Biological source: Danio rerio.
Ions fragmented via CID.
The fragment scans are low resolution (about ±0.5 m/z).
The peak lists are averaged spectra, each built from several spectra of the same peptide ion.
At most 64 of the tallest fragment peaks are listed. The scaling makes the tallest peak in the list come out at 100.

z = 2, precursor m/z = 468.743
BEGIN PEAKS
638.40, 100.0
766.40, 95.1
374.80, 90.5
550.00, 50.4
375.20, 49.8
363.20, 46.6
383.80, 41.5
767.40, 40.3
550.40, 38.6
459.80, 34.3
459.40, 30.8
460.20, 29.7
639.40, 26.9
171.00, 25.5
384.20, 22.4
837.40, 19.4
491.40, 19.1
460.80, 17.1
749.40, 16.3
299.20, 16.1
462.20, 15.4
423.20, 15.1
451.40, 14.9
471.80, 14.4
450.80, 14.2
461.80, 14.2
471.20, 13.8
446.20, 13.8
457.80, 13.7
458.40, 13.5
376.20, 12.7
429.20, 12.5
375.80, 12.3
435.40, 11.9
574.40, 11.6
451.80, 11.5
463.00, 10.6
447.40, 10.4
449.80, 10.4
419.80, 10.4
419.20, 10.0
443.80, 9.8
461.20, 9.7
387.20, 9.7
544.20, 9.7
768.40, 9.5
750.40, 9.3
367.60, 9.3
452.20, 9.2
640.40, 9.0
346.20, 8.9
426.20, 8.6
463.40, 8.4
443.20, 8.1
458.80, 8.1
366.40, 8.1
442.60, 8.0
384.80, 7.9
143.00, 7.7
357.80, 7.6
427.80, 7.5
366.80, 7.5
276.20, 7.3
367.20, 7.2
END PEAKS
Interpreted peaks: 143.00: a_2; 171.00: b_2; 276.20: y_2; 299.20: b_3; 346.20: y_3-NH3; 363.20: y_3; 383.80: y_6++; 419.20: y_7++; 429.20: b_4-NH3; 446.20: b_4; 459.80: precursor-H2O++; 491.40: y_4; 574.40: b_5; 638.40: y_5; 639.40: y_5 iso1; 749.40: y_6-NH3; 750.40: y_6-NH3 iso1; 766.40: y_6; 767.40: y_6 iso1; 837.40: y_7
Match: VAQFQSEK
Confidence in the match: secure
Elemental formula: C41H65N11O14
Calculated mass: 935.4712 Da
Matched intensity: 44%
Cleavages seen: 6 of 7
Residues whose order the peaks leave open: E7-K8